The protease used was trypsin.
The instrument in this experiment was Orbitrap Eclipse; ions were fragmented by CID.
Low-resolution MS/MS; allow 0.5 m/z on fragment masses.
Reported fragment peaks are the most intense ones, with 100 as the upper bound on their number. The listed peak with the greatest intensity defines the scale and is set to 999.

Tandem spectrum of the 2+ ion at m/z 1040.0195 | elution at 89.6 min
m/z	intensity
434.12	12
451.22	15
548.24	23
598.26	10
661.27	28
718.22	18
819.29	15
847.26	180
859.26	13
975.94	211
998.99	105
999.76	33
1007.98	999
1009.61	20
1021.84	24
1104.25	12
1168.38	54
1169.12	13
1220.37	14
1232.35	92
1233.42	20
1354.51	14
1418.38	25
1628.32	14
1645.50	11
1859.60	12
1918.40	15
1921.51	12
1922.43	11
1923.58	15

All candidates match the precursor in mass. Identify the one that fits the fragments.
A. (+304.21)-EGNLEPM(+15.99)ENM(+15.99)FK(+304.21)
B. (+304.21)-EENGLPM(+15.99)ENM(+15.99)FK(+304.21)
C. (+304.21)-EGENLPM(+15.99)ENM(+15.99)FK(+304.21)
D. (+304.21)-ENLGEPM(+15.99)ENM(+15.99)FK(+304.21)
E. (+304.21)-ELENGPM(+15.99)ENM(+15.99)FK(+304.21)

The peptide is (+304.21)-ENLGEPM(+15.99)ENM(+15.99)FK(+304.21) (D). b and y ions matched: 10 for A, 9 for B, 9 for C, 13 for D and 9 for E.

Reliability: 0.99
Fragment annotation: 451.22 [y1]; 548.24 [b2]; 598.26 [y2]; 661.27 [b3]; 718.22 [b4]; 847.26 [b5]; 859.26 [y4]; 1220.37 [b8]; 1232.35 [y7]; 1233.42 [y7 M+1]; 1418.38 [y9]